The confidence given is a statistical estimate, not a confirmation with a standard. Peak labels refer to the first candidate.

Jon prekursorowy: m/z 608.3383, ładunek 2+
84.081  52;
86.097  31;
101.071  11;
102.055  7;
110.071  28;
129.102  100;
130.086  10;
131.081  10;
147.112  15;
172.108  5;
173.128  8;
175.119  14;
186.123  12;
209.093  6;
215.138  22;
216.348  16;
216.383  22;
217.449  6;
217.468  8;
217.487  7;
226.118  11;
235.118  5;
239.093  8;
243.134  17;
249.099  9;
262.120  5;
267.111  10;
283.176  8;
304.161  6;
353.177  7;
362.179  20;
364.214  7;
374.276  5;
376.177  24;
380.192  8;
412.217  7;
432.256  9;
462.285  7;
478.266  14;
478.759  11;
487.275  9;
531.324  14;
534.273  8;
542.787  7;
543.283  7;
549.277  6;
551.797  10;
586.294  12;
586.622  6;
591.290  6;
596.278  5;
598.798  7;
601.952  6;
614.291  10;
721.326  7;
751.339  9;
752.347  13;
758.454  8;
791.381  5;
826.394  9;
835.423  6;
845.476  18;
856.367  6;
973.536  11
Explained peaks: 175.119 y(1) +R, 304.161 y(2) +E, 432.256 y(3) +K, 531.324 y(4) +V, 758.454 y(6) +NI, 845.476 y(7) +S, 973.536 y(8) +Q, 487.275 y(8)²⁺, 551.797 y(9)²⁺ +E, 243.134 b(2) +LE, 478.266 y(8)-H2O²⁺, 478.759 y(8)-NH3²⁺, 542.787 y(9)-H2O²⁺, 543.283 y(9)-NH3²⁺, 353.177 b(3)-H2O, 215.138 a(2), 84.081 Imm-K-NH3, 86.097 Imm-L/I, 101.071 Imm-Q, 102.055 Imm-E
Hits:
1. LEQSNIVKER | 99%
Mods: none; Chemical formula: C51H90N16O18; Calculated monoisotopic mass: 1214.6619 Da; Bonds covered: 8 of 9; Protein match: Peptidyl-prolyl cis-trans isomerase FKBP4 (Fkbp4, P30416); Location: 267-276; Observed mass: 1214.662 Da; Stretches of unproven order: N5-I6

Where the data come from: Species of origin: Mus musculus. Sample conditions: strain: NRAS-mutated mouse melanoma cells; material: cultured melanoma cells; medium: HAM F-12 with 10% fetal bovine serum; extract: anti-ARAF immunoprecipitation, on-bead tryptic digest. Proteins were proteolysed with trypsin. MS instrument: Q Exactive HF-X | fragmentation: HCD.